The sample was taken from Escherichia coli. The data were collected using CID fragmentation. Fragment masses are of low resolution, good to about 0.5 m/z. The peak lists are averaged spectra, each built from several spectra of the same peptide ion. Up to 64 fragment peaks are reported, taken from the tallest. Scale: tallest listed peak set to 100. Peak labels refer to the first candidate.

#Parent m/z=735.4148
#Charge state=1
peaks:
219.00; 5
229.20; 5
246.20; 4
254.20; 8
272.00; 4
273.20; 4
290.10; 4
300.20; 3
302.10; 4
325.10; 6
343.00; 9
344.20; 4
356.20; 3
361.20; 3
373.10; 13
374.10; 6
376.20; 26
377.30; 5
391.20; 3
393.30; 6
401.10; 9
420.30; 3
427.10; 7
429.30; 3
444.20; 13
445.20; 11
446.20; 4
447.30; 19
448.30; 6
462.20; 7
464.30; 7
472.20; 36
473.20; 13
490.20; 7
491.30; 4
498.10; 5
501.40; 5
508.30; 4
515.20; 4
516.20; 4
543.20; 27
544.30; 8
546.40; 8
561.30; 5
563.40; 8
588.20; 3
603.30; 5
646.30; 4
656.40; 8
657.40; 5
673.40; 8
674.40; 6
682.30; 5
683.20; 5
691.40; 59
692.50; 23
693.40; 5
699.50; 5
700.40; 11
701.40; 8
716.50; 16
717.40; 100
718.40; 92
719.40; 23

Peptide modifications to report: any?
No reportable modification.

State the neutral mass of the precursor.
734.408 Da, where the mass equals 1 times (m/z − 1.00728).

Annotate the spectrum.
343.00  b4
376.20  y3-NH3
472.20  b5-H2O
543.20  b6-H2O
717.40  parent-H2O
377.30  y3-NH3 iso1
473.20  b5-H2O iso1
544.30  b6-H2O iso1

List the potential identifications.
  ATVAFAR [secure]

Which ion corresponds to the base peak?
The ion parent-H2O gives the peak at m/z 717.40; it corresponds to the whole peptide after loss of water.